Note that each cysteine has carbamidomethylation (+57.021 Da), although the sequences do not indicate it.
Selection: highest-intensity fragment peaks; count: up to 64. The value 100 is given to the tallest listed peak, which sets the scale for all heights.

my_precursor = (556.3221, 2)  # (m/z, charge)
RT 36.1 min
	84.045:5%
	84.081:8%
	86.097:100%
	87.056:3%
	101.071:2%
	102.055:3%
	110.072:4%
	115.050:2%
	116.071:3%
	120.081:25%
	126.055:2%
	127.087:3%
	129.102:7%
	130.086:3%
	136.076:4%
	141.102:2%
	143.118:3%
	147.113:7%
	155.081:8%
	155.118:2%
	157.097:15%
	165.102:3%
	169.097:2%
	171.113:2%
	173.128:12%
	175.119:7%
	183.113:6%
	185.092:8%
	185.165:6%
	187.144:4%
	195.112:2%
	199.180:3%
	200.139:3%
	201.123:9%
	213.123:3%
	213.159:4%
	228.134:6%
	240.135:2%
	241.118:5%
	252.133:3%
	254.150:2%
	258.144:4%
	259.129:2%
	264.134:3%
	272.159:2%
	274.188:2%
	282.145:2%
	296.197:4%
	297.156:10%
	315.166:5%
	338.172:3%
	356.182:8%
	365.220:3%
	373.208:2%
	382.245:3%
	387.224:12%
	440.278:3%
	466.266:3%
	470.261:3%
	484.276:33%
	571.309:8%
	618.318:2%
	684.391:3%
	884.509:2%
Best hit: GGLSIISPPE[Methyl]K
Match confidence: fairly confident
Chemical formula: C50H86N12O16
Calculated mass: 1110.6285 Da
Mass error: +1.1 ppm
Intensity explained: 70%
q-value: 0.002
Observed mass: 1110.630 Da
Identified fragments: y1 (147.113), y3 (387.224), y4 (484.276), y5 (571.309), y6 (684.391), y8 (884.509), b2 (115.050), b3 (228.134), b4 (315.166), y1-H2O (129.102), y1-NH3 (130.086), y2-H2O (272.159), y4-H2O (466.266), b4-H2O (297.156), a2 (87.056), a3 (200.139), internal GL-CO (143.118), internal SP-CO (157.097), internal GL (171.113), internal LS-CO (173.128), internal LS-H2O (183.113), internal SP (185.092), internal PP (195.112), internal LS (201.123), internal PE[Methyl]-CO (213.123), internal GLS-H2O (240.135), internal PE[Methyl] (241.118), internal GLS (258.144), internal SPP-H2O (264.134), internal SPP (282.145), internal PPE[Methyl] (338.172), Imm-K-NH3 (84.081), Imm-L/I (86.097)

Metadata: The protease used was trypsin. Fragmentation method: HCD.